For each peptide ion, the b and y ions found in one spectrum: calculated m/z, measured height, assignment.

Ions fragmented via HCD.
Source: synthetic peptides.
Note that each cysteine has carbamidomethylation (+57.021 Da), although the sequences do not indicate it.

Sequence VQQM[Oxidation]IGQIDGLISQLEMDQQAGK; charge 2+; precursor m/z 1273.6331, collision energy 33
[147.113, 14%] = y1 | [204.134, 19%] = y2 | [228.134, 58%] = b2 | [275.171, 49%] = y3 |
[356.193, 92%] = b3 | [403.230, 34%] = y4 | [503.228, 87%] = b4 | [531.289, 73%] = y5 |
[616.312, 28%] = b5 | [646.315, 52%] = y6 | [673.334, 12%] = b6 | [674.332, 10%] = y12²⁺ |
[777.356, 74%] = y7 | [801.392, 10%] = b7 | [906.399, 74%] = y8 | [914.476, 10%] = b8 |
[1019.483, 62%] = y9 | [1147.541, 23%] = y10 | [1234.573, 100%] = y11 | [1347.657, 50%] = y12 |
[1460.741, 8%] = y13 | [1517.763, 46%] = y14 | [1632.790, 38%] = y15 | [1745.874, 21%] = y16 |
[1930.954, 13%] = y18

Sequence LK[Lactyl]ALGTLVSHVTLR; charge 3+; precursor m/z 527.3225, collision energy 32
[175.119, 100%] = y1 | [288.203, 27%] = y2 | [313.193, 15%] = y5²⁺ | [314.207, 76%] = b2 |
[356.709, 12%] = y6²⁺ | [385.245, 34%] = b3 | [389.251, 71%] = y3 | [406.243, 11%] = y7²⁺ |
[462.785, 24%] = y8²⁺ | [513.309, 5%] = y9²⁺ | [541.819, 39%] = y10²⁺ | [555.350, 1%] = b5 |
[598.362, 23%] = y11²⁺ | [625.378, 52%] = y5 | [633.880, 70%] = y12²⁺ | [712.410, 89%] = y6 |
[733.938, 5%] = y13²⁺ | [811.478, 50%] = y7 | [868.550, 9%] = b8 | [924.562, 32%] = y8 |
[1025.610, 12%] = y9 | [1082.632, 14%] = y10 | [1092.641, 2%] = b10 | [1195.716, 3%] = y11

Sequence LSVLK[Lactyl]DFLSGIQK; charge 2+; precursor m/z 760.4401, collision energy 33
[147.113, 16%] = y1 | [201.123, 46%] = b2 | [275.171, 31%] = y2 | [300.192, 24%] = b3 |
[388.255, 9%] = y3 | [445.277, 37%] = y4 | [532.309, 62%] = y5 | [554.306, 10%] = y9²⁺ |
[610.848, 7%] = y10²⁺ | [645.393, 29%] = y6 | [792.461, 36%] = y7 | [907.488, 100%] = y8 |
[1107.604, 98%] = y9 | [1220.688, 58%] = y10 | [1319.757, 11%] = y11

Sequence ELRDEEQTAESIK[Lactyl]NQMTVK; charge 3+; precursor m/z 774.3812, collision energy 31
[147.113, 14%] = y1 | [243.134, 1%] = b2 | [246.181, 2%] = y2 | [347.229, 13%] = y3 |
[360.689, 2%] = y6²⁺ | [460.747, 7%] = y7²⁺ | [478.269, 3%] = y4 | [514.262, 6%] = b4 |
[536.749, 1%] = b9²⁺ | [560.805, 3%] = y9²⁺ | [601.270, 1%] = b10²⁺ | [606.328, 6%] = y5 |
[643.305, 6%] = b5 | [720.371, 20%] = y6 | [772.347, 6%] = b6 | [775.398, 100%] = y13²⁺ |
[900.406, 6%] = b7 | [920.487, 33%] = y7 | [987.957, 2%] = b16²⁺ | [1001.453, 5%] = b8 |
[1033.571, 3%] = y8 | [1072.491, 1%] = b9 | [1120.603, 9%] = y9 | [1201.533, 7%] = b10 |
[1249.646, 7%] = y10 | [1288.565, 3%] = b11 | [1401.649, 1%] = b12 | [1549.789, 1%] = y13

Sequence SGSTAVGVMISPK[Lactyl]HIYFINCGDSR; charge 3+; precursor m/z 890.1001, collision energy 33
[145.061, 16%] = b2 | [175.119, 42%] = y1 | [232.093, 13%] = b3 | [262.151, 100%] = y2 |
[333.140, 8%] = b4 | [404.178, 39%] = b5 | [434.199, 13%] = y4 | [503.246, 13%] = b6 |
[560.267, 7%] = b7 | [659.336, 12%] = b8 | [712.864, 6%] = b14²⁺ | [1083.527, 15%] = y18²⁺

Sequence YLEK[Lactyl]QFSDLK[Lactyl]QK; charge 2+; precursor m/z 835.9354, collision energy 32
[147.113, 99%] = y1 | [275.171, 38%] = y2 | [277.155, 79%] = b2 | [406.197, 38%] = b3 |
[441.224, 12%] = b6²⁺ | [469.253, 9%] = y7²⁺ | [475.287, 57%] = y3 | [533.282, 13%] = y8²⁺ |
[542.253, 2%] = b8²⁺ | [588.372, 43%] = y4 | [606.313, 30%] = b4 | [633.340, 25%] = y9²⁺ |
[698.853, 3%] = b10²⁺ | [703.398, 8%] = y5 | [734.372, 16%] = b5 | [790.430, 80%] = y6 |
[881.440, 3%] = b6 | [937.499, 100%] = y7 | [1065.557, 45%] = y8 | [1196.583, 10%] = b9 |
[1265.674, 62%] = y9 | [1394.716, 43%] = y10

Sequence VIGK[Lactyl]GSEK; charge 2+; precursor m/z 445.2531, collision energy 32
[147.113, 18%] = y1 | [213.160, 17%] = b2 | [264.163, 1%] = b5²⁺ | [270.181, 7%] = b3 |
[276.155, 6%] = y2 | [310.666, 1%] = y5²⁺ | [363.187, 3%] = y3 | [395.719, 5%] = y7²⁺ |
[420.209, 12%] = y4 | [527.319, 5%] = b5 | [614.351, 4%] = b6 | [620.325, 6%] = y5 |
[677.346, 100%] = y6 | [743.393, 2%] = b7 | [790.430, 12%] = y7

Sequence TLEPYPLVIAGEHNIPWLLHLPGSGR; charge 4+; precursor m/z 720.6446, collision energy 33
[175.119, 7%] = y1 | [215.139, 81%] = b2 | [317.191, 2%] = y9³⁺ | [344.182, 15%] = b3 |
[362.198, 11%] = y7²⁺ | [418.741, 3%] = y8²⁺ | [473.247, 100%] = y5 | [475.283, 3%] = y9²⁺ |
[568.322, 2%] = y10²⁺ | [586.331, 26%] = y6 | [594.985, 2%] = y16³⁺ | [616.849, 22%] = y11²⁺ |
[618.664, 5%] = y17³⁺ | [656.359, 10%] = y18³⁺ | [673.391, 2%] = y12²⁺ | [689.381, 14%] = y19³⁺ |
[723.390, 38%] = y7 | [727.076, 6%] = y20³⁺ | [730.412, 2%] = y13²⁺ | [759.427, 29%] = y21³⁺ |
[798.942, 13%] = y14²⁺ | [813.781, 5%] = y22³⁺ | [814.435, 8%] = b7 | [836.474, 23%] = y8 |
[846.132, 2%] = y23³⁺ | [863.463, 4%] = y15²⁺ | [883.479, 4%] = b24³⁺ | [891.974, 14%] = y16²⁺ |
[927.492, 25%] = y17²⁺ | [949.558, 8%] = y9 | [984.034, 33%] = y18²⁺ | [1033.568, 17%] = y19²⁺ |
[1090.110, 6%] = y20²⁺ | [1135.637, 6%] = y10 | [1138.637, 38%] = y21²⁺ | [1220.168, 2%] = y22²⁺ |
[1232.690, 72%] = y11 | [1345.774, 7%] = y12 | [1459.817, 5%] = y13 | [1596.876, 3%] = y14 |
[1782.940, 3%] = y16